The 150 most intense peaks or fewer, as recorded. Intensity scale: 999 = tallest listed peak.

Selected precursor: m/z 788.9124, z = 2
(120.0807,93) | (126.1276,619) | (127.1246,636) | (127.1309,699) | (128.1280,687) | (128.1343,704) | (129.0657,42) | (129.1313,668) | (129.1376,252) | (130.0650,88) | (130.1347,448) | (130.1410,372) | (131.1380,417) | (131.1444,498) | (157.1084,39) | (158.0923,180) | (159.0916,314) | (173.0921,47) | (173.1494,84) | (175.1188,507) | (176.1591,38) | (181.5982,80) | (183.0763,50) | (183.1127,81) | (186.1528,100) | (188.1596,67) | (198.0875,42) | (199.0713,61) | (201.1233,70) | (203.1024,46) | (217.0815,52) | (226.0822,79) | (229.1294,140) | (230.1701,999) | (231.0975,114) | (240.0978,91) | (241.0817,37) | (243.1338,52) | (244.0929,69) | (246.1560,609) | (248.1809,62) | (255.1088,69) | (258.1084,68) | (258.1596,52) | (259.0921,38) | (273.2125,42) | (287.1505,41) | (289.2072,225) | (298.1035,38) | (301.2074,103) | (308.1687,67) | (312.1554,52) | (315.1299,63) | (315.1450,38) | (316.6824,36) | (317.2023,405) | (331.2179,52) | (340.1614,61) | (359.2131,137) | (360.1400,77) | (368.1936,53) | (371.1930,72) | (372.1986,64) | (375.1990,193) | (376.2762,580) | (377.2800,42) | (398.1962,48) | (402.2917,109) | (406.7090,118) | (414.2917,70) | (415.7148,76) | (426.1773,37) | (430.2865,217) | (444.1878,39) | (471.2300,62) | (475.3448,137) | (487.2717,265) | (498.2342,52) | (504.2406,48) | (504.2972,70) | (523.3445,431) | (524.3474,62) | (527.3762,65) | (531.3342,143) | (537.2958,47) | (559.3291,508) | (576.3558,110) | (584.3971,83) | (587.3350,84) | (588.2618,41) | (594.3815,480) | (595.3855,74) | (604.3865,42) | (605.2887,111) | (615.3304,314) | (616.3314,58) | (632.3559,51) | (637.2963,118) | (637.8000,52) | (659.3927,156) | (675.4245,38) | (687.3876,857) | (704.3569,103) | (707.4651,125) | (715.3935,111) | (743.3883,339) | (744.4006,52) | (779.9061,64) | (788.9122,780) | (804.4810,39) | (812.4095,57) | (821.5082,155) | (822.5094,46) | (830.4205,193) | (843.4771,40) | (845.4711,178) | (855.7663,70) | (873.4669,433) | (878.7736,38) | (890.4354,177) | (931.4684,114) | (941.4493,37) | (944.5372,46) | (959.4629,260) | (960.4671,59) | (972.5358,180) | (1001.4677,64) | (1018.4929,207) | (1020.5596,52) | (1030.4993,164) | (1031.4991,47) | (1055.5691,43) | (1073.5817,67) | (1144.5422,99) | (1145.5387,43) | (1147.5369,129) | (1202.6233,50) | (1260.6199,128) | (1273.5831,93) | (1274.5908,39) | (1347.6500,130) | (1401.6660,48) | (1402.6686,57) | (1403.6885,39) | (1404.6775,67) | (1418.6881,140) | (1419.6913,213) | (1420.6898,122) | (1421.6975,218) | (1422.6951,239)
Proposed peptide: [TMT6plex]-SLEQWVTEEAR (0.99)
Mods: a TMT 6/10/11-plex tag on the N-terminus
Molecular formula: C66[13C]4H110N17[15N]O23
Precursor mass error: +0.4 ppm
Matched intensity: 60%
Bonds covered: 10 of 10
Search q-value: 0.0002
Taxon: Rattus norvegicus
Precursor neutral mass: 1575.810 Da
Matched peaks:
- reporter, 126.1276
- reporter, 127.1246
- reporter, 127.1309
- reporter, 128.1280
- reporter, 128.1343
- reporter, 129.1313
- reporter, 129.1376
- reporter, 130.1347
- reporter, 130.1410
- reporter, 131.1380
- reporter, 131.1444
- y1-H2O, 157.1084
- y1-NH3, 158.0923
- immonium W, 159.0916
- y1, 175.1188
- y2-NH3, 229.1294
- intact tag, 230.1701
- y2, 246.1560
- a1, 289.2072
- b1, 317.2023
- internal-TEE, 360.1400
- internal-LEQ, 371.1930
- y3, 375.1990
- a2, 402.2917
- internal-EQW-H2O, 426.1773
- b2, 430.2865
- internal-EQW, 444.1878
- y4, 504.2406
- a3, 531.3342
- b3, 559.3291
- y5-NH3, 588.2618
- y5, 605.2887
- a4, 659.3927
- b4, 687.3876
- y6, 704.3569
- p-H2O²⁺, 779.9061
- p²⁺, 788.9122
- a5, 845.4711
- b5, 873.4669
- y7, 890.4354
- a6, 944.5372
- b6, 972.5358
- y8-NH3, 1001.4677
- y8, 1018.4929
- b7-H2O, 1055.5691
- b7, 1073.5817
- y9, 1147.5369
- b8, 1202.6233
- y10, 1260.6199

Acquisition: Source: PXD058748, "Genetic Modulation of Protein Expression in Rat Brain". This one is from Rattus norvegicus. Recorded for this sample: material: whole brain. Cleavage enzyme: trypsin. Instrument and fragmentation method: Orbitrap Fusion, HCD.